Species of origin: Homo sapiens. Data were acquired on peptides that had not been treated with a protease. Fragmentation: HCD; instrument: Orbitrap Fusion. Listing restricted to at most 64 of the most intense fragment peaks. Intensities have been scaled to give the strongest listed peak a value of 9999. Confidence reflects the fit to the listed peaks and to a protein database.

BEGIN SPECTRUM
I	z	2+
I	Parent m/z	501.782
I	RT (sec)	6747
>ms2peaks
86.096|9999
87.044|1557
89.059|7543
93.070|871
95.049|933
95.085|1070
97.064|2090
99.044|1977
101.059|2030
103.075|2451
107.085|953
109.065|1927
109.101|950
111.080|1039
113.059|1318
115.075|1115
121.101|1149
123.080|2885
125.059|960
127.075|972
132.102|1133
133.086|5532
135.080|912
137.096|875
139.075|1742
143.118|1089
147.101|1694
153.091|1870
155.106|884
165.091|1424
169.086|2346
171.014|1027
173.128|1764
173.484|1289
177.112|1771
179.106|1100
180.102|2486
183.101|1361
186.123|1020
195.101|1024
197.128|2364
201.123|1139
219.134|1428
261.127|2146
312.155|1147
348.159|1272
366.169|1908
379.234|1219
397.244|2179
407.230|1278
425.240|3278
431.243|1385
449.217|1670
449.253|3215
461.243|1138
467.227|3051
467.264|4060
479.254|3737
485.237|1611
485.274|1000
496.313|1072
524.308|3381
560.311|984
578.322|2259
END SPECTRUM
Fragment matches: 132.10 -> y_1 +L | 219.13 -> y_2 +S | 366.17 -> y_3 +M(+15.99) | 479.25 -> y_4 +L | 578.32 -> y_5 +V | 312.16 -> b_3 +(-17.03)-QLS | 425.24 -> b_4 +L | 524.31 -> b_5 +V | 201.12 -> y_2-H2O | 348.16 -> y_3-H2O | 461.24 -> y_4-H2O | 560.31 -> y_5-H2O | 407.23 -> b_4-H2O | 197.13 -> a_2 | 397.24 -> a_4 | 496.31 -> a_5 | 86.10 -> immonium L/I
Interpretation: (-17.03)-QLSLVLM(+15.99)SL (high)
Mods: cyclisation to pyroglutamate on the N-terminus and oxidation on M7
Molecular formula: C45H79N9O14S
Monoisotopic mass: 1001.5467 Da
Share of listed intensity explained: 32%
Bonds covered: 6 of 8
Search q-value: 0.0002
Protein match: Small integral membrane protein 30 (SMIM30, A4D0T7)
Position in protein: 7-15
Organism: Homo sapiens
Stretches of unproven order: Q1-S3